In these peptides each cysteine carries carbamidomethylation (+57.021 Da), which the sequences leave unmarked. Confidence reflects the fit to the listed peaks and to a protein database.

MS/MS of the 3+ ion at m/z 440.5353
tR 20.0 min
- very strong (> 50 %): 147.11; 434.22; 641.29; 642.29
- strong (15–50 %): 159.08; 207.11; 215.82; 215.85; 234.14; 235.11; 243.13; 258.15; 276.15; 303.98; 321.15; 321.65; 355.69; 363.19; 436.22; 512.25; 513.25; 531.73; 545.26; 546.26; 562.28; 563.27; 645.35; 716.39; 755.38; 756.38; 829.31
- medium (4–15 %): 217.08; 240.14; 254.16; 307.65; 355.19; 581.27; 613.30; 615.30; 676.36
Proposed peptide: SAVSECHLSDSK
Match confidence: 90%
Alternative assignments: none
Precursor error: +1.3 ppm
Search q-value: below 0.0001
Residues the ladder does not order: S1-A2, S4-D10
Peak annotations: 147.11 -> y(1), 159.08 -> b(2), 234.14 -> y(2), 240.14 -> b(3)-H2O, 258.15 -> b(3), 531.73 -> y(9) 2+, 581.27 -> y(10) 2+

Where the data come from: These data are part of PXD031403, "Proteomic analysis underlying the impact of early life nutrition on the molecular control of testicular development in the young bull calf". The material is from Bos taurus. Enzymatic digestion was performed using trypsin. Instrument: Q Exactive (fragmentation by HCD).